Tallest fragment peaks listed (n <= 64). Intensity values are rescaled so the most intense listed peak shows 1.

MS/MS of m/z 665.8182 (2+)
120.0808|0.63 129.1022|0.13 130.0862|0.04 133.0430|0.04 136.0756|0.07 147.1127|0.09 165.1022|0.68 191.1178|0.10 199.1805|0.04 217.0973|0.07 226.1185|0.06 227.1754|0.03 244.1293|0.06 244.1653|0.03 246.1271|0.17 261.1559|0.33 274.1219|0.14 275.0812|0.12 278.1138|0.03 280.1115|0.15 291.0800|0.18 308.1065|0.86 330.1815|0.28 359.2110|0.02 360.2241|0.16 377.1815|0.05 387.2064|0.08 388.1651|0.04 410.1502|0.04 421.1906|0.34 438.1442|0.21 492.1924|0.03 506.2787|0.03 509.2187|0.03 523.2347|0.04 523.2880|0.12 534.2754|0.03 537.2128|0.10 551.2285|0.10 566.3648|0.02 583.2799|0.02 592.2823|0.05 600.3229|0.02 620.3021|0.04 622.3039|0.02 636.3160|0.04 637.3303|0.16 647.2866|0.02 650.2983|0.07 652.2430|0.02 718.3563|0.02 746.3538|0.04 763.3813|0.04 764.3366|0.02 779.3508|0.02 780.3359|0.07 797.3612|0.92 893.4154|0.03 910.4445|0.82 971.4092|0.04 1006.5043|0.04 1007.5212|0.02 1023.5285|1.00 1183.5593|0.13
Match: FC(cam)LIC(cam)NYVNK
Probability correct: 0.99
Precursor neutral mass: 1329.622 Da | Residues whose order the peaks leave open: none
Peak annotations:
147.1127 → y1
261.1559 → y2
360.2241 → y3
523.2880 → y4
637.3303 → y5
797.3612 → y6
910.4445 → y7
1023.5285 → y8
1183.5593 → y9
592.2823 → y9++
308.1065 → b2
421.1906 → b3
534.2754 → b4
971.4092 → b7
129.1022 → y1-H2O
130.0862 → y1-NH3
244.1293 → y2-NH3
620.3021 → y5-NH3
780.3359 → y6-NH3
893.4154 → y7-NH3
1006.5043 → y8-NH3
280.1115 → a2
506.2787 → a4
199.1805 → LI-CO internal
227.1754 → LI internal
246.1271 → C(cam)L-CO internal
274.1219 → C(cam)L internal
275.0812 → C(cam)N internal
278.1138 → NY internal
377.1815 → NYV internal
387.2064 → C(cam)LI internal
388.1651 → IC(cam)N internal
438.1442 → C(cam)NY internal
537.2128 → C(cam)NYV internal
551.2285 → IC(cam)NY internal
120.0808 → F immonium
133.0430 → C(cam) immonium
136.0756 → Y immonium
1007.5212 → y8-NH3 isotope

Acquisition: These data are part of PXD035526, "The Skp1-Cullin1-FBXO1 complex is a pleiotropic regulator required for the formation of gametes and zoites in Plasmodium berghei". The sample comes from Plasmodium berghei anka.